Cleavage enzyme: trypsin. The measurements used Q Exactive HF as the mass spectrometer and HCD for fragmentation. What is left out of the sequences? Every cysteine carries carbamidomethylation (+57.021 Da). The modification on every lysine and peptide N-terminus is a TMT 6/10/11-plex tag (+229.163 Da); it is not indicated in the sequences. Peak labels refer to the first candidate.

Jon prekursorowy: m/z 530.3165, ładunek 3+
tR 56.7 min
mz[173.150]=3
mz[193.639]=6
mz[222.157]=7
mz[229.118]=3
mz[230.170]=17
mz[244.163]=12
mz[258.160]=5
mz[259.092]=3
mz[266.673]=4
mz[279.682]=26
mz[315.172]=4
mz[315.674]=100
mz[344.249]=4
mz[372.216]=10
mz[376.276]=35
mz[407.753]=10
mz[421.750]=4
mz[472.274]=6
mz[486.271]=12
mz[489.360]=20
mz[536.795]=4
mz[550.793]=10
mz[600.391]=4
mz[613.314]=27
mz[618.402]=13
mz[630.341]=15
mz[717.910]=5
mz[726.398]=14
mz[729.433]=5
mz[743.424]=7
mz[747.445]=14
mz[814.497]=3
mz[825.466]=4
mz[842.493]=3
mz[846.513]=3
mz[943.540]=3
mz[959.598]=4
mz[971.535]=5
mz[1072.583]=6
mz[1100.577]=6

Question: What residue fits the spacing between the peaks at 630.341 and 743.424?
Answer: Subtraction gives 113.083, which matches the residue mass of leucine or isoleucine (L/I) (113.084).

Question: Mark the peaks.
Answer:
193.639 → b1++
229.118 → internal-DL
230.170 → cleaved tag
258.160 → b2++
259.092 → internal-EE
315.674 → b3++
372.216 → b4++
376.276 → y1
421.750 → b5++
486.271 → b6++
489.360 → y2
550.793 → b7++
600.391 → y3-H2O
613.314 → b3-NH3
618.402 → y3
630.341 → b3
726.398 → b4-NH3
729.433 → y4-H2O
743.424 → b4
747.445 → y4
814.497 → a5
825.466 → b5-NH3
842.493 → b5
846.513 → y5
943.540 → a6
959.598 → y6
971.535 → b6
1072.583 → a7
1100.577 → b7

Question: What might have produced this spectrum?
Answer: REDLVEEIK [99%]

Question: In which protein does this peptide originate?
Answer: Histidine--tRNA ligase, cytoplasmic (HARS1, P12081), residues 491 to 499.

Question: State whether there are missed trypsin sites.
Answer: 1, C-terminal to R1.

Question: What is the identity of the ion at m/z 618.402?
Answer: m/z 618.402 is labelled y3, which refers to the last 3 residues (EIK), charge 1+.